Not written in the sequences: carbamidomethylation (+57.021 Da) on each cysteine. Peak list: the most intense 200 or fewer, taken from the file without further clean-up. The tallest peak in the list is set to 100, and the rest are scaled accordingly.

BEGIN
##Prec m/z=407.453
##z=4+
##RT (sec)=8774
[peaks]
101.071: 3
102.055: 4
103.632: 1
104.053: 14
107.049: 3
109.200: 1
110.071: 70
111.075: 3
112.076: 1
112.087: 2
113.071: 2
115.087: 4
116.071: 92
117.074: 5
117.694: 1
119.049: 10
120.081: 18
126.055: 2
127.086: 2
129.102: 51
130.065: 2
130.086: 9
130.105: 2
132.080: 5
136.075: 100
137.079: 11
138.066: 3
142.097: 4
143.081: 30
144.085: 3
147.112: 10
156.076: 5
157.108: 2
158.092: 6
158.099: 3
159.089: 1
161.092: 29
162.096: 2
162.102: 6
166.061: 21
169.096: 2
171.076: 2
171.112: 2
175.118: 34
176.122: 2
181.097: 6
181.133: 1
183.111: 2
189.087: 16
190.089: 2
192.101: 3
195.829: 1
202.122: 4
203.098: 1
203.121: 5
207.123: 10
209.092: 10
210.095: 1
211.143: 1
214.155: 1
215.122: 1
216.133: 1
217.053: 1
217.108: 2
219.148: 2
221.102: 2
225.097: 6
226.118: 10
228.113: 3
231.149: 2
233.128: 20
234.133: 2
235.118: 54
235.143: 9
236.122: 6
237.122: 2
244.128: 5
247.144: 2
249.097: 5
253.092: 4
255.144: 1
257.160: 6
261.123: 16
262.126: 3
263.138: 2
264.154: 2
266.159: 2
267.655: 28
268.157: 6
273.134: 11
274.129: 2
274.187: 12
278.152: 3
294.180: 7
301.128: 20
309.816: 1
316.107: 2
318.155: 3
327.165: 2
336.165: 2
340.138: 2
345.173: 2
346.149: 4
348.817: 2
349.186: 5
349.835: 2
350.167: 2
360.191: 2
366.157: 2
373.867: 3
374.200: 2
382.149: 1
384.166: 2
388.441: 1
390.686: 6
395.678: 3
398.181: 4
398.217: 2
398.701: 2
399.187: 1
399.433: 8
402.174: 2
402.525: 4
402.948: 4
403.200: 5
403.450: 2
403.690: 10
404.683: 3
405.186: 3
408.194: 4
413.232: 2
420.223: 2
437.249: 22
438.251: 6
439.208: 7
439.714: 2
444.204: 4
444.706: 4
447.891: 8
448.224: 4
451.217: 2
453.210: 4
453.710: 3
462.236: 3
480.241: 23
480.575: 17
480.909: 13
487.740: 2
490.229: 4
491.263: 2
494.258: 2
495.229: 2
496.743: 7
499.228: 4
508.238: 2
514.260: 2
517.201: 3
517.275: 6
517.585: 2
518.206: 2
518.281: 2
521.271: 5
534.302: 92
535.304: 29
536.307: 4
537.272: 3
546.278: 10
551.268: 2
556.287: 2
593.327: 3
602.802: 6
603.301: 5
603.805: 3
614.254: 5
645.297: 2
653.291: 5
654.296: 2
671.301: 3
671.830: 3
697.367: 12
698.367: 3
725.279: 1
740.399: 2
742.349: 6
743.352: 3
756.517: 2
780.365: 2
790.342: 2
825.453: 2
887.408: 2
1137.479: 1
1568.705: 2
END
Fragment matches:
imm(H): 110.071
imm(H) isotope: 111.075
imm(R-NH3): 112.087
imm(Y): 136.075
imm(Y) isotope: 137.079
y1-H2O+: 157.108
y1-NH3+: 158.092
a2+: 161.092
a2+ isotope: 162.096
b2-H2O+: 171.076
y1+: 175.118
y1+ isotope: 176.122
b2+: 189.087
b2+ isotope: 190.089
b4-H2O++: 203.098
int PH-CO: 207.123
int DK-CO: 216.133
int YP-CO: 233.128
int YP-CO isotope: 234.133
int PH: 235.118
int YV-CO: 235.143
int PH isotope: 236.122
int DK: 244.128
y2-NH3+: 257.160
int YP: 261.123
int YP isotope: 262.126
int YV: 263.138
y4++: 267.655
y4++ isotope: 268.157
int HY-CO: 273.134
y2+: 274.187
int HY: 301.128
int TPH-H2O: 318.155
int TDK-H2O: 327.165
int TPH: 336.165
int TDK: 345.173
y5++: 349.186
int PYV: 360.191
int HYT-H2O: 384.166
int PHY: 398.181
int PHY isotope: 399.187
int HYT: 402.174
precursor-H2O++++: 402.948
precursor-H2O++++ isotope: 403.200
precursor-H2O++++ 2nd isotope: 403.450
y6++: 413.232
y3-NH3+: 420.223
y3+: 437.249
y3+ isotope: 438.251
y10+++: 447.891
y10+++ isotope: 448.224
y7-NH3++: 462.236
y11+++: 480.241
y11+++ isotope: 480.575
y11+++ 2nd isotope: 480.909
int TPHY: 499.228
int YTDK: 508.238
int HYTD: 517.201
y4-NH3+: 517.275
int HYTD isotope: 518.206
y4-NH3+ isotope: 518.281
y8++: 521.271
y4+: 534.302
y4+ isotope: 535.304
y4+ 2nd isotope: 536.307
y9++: 602.802
y9++ isotope: 603.301
y9++ 2nd isotope: 603.805
int PHYTD: 614.254
y5+: 697.367
y5+ isotope: 698.367
int PHYTDK: 742.349
int PHYTDK isotope: 743.352
y6+: 825.453
Top candidate: STPHYTDKYPYVR
Estimated probability: 99%
PTMs: none
Calculated monoisotopic mass: 1625.7838 Da
Explained intensity: 59%
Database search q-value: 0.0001
Source protein: Bm2291 (Bm2291, A0A0H5SDM0)
Species: Brugia malayi
Residues the ladder does not order: S1-T2, T6-D7

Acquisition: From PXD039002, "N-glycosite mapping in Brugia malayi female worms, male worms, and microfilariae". The analysed material came from Brugia malayi. Sample details: material: whole worms; time: adult male; treatment: PNGase F deglycosylation in 18O water; extract: total tryptic peptides (no enrichment). Protease: trypsin. Mass spectrometer used: Q Exactive.